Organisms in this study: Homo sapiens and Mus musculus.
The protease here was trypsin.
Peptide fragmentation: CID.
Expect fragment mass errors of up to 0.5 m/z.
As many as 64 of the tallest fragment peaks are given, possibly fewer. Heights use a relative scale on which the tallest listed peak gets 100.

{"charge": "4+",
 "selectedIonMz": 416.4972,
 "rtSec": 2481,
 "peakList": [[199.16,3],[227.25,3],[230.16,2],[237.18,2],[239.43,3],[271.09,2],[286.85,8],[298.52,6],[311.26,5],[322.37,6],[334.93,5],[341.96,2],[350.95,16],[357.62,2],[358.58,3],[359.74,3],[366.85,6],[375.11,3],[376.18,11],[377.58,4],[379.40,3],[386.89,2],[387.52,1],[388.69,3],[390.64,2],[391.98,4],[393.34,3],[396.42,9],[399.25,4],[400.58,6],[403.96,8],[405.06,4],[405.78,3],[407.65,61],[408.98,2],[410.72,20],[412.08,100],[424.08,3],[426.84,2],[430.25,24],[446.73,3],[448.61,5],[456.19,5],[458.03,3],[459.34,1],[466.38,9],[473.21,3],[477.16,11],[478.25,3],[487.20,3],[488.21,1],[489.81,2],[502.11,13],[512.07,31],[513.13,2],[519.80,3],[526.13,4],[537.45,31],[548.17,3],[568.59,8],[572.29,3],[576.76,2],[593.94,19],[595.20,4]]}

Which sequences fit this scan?
(+229.16)-HLDHQAAALTK(+229.16)
Certainty: probable
Alternative assignments: nothing close

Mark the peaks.
| m/z | ion |
|---|---|
| 376.18 | y1 |
| 396.42 | b9^3+ |
| 412.08 | prec-H2O^4+ |
| 466.38 | y7^2+ or b6^2+ |
| 477.16 | y2 |
| 478.25 | y2 isotope |
| 502.11 | b7^2+ |
| 537.45 | b8^2+ |
| 593.94 | b9^2+ |
| 595.20 | b3 |

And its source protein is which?
Fractalkine (Cx3cl1, O35188, Mus musculus), residues 88 to 98.

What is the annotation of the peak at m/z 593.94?
The signal at m/z 593.94 corresponds to b9^2+, namely the first 9 residues (HLDHQAAAL), charge 2+.

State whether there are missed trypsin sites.
The peptide contains none.